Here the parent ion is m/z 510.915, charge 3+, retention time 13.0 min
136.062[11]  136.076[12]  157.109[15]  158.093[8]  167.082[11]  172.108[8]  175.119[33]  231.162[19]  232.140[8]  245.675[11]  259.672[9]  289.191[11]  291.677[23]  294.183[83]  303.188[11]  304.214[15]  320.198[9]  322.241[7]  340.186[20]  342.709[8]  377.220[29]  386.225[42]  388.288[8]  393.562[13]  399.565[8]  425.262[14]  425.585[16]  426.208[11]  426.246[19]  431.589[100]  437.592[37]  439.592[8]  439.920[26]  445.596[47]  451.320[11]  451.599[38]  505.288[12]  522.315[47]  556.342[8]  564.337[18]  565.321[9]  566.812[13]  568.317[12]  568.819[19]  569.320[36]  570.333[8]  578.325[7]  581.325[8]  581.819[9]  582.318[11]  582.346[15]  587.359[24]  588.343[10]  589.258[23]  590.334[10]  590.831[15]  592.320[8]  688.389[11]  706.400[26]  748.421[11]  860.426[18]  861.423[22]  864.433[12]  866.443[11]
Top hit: (tmtpro)-RGS(ph)PS(ph)PPRGR 99%
Monoisotopic mass: 1529.7190 Da
Matched intensity: 23%
Backbone bonds with an ion: 5 of 9
From protein: Zinc finger protein 318 (Znf318, Q99PP2)
Taxon: Mus musculus
Measured neutral mass: 1529.723 Da
Residues whose order the peaks leave open: S3-S5, P6-R8
Peaks accounted for: 157.109: y1-H2O, 158.093: y1-NH3, 175.119: y1, 231.162: b1^2+, 232.140: y2, 259.672: b2^2+, 291.677: y5^2+, 294.183: b3-H3PO4^2+, 342.709: b4-H3PO4^2+, 426.208: b5-H3PO4^2+, 565.321: y5-NH3, 582.346: y5, 587.359: b3-H3PO4, 748.421: y7-H3PO4

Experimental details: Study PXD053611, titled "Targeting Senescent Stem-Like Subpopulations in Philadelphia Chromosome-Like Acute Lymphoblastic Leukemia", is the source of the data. The biological source of the sample is Mus musculus. The sample: run type: fraction series; material: leukemia cells from xenograft; health: CRLF2-rearranged Ph-like B-cell acute lymphoblastic leukemia; treatment: ruxolitinib in vivo; extract: TiO2 phosphopeptide enrichment; mixed channels: ruxolitinib 0, 3, 7, 28, 56 days in two xenograft models; fraction: 9. The protease used was trypsin. Instrument = Q Exactive HF; fragmentation = HCD.